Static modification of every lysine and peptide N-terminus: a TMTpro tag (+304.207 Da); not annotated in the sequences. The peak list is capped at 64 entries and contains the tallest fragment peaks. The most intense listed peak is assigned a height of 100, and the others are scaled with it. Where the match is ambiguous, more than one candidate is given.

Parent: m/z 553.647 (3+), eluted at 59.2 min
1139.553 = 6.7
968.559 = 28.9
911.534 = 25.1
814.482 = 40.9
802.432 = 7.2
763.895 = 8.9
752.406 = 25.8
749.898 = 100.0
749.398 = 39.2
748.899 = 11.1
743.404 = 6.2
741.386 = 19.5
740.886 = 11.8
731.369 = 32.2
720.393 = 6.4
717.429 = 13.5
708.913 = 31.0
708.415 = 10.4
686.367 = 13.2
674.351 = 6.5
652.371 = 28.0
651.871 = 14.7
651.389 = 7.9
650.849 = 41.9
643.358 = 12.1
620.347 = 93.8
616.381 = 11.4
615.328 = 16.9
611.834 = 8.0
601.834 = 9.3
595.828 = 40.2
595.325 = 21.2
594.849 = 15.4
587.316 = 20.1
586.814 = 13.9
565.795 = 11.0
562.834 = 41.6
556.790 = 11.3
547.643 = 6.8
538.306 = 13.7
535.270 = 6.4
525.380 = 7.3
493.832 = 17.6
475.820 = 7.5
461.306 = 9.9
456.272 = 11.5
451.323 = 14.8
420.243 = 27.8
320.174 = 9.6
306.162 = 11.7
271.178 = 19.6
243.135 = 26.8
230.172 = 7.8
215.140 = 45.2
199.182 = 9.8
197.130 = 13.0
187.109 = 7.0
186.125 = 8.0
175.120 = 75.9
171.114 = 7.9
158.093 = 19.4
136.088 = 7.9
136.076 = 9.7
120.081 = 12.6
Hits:
* DDRGPPTSVAALR, very high, 99%
Formula: C64[13C]7H120N20[15N]2O23; Matched intensity: 45%; Bond coverage: 12 of 12; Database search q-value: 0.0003; Source protein: Breakpoint cluster region protein (Bcr, Q6PAJ1); Species: Mus musculus; Measured neutral mass: 1657.919 Da; Order taken from the database: none
Fragment annotation: 158.093 is y1-NH3; 171.114 is int VA; 175.120 is y1; 187.109 is int SV; 271.178 is y2-NH3; 420.243 is b1; 456.272 is y9 2+; 535.270 is b2; 547.643 is p-H2O 3+; 556.790 is b8-H2O 2+; 562.834 is y11 2+; 565.795 is b8 2+; 611.834 is y12-NH3 2+; 615.328 is b9 2+; 616.381 is y6; 620.347 is y12 2+; 650.849 is b10 2+; 674.351 is b3-NH3; 686.367 is b11 2+; 717.429 is y7; 731.369 is b4-NH3; 814.482 is y8; 911.534 is y9; 968.559 is y10

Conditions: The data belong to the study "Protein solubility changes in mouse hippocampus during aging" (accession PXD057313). The biological material was derived from Mus musculus. Experimental condition: run type: fraction series; material: hippocampus; fraction: 27. Proteolysis was carried out with trypsin. MS instrument: Orbitrap Exploris 480 | fragmentation: HCD.